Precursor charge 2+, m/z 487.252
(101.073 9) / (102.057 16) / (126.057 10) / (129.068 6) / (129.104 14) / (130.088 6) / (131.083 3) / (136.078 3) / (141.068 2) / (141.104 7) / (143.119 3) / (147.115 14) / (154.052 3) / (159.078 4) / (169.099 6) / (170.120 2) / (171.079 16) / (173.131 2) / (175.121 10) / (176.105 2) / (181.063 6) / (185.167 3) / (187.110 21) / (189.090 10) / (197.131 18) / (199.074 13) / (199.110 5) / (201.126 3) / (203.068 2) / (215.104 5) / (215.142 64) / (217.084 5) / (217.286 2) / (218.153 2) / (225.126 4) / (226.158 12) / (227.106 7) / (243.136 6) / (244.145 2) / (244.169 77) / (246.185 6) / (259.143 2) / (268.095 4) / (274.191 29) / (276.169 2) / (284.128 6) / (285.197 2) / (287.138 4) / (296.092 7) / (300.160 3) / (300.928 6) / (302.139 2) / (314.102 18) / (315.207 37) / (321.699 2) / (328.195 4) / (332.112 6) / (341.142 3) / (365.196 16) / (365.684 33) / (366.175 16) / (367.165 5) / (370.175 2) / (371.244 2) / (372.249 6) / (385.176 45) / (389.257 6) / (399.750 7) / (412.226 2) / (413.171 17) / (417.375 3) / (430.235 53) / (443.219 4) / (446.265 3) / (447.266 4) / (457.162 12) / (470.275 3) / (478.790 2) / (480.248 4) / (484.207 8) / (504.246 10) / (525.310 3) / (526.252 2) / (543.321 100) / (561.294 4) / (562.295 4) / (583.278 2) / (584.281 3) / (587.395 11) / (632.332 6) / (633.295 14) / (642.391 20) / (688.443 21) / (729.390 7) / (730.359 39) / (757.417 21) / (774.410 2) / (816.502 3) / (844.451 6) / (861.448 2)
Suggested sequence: ESDVIDAPK, 99%
Modified residues: none
Elemental formula: C41H68N10O17
Bonds covered: 8 of 8
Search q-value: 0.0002
Precursor neutral mass: 972.489 Da
Order not fixed by the main ion series: none
Ion assignments: y1 (147.115) | y2 (244.169) | y3 (315.207) | y4 (430.235) | y5 (543.321) | y6 (642.391) | y6^2+ (321.699) | y7 (757.417) | y8 (844.451) | b2 (217.084) | b3 (332.112) | y1-H2O (129.104) | y1-NH3 (130.088) | y2-H2O (226.158) | y4-H2O (412.226) | y5-H2O (525.310) | b2-H2O (199.074) | b3-H2O (314.102) | b4-H2O (413.171) | b5-H2O (526.252) | a1 (102.057) | a2 (189.090) | int(DAP) (284.128) | int(IDA) (300.160) | int(SDV) (302.139) | int(DVID) (443.219)
Probably co-isolated: TGQTVVITR, 2+, precursor 487.79. Ions: b2 (159.078) | y1 (175.121) | y2 (276.169) | b3 (287.138) | y3 (389.257) | y5 (587.395) | y6 (688.443) | y7 (816.502)

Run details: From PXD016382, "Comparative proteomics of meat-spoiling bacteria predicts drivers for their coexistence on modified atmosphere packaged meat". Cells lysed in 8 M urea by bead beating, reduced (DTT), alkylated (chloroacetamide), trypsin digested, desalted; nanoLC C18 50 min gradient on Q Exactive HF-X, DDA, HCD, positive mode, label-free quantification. Conditions of this sample: material: bacterial cells; medium: meat simulation medium; time: exponential growth phase. Proteins were digested with trypsin. Measured on Q Exactive HF-X (HCD).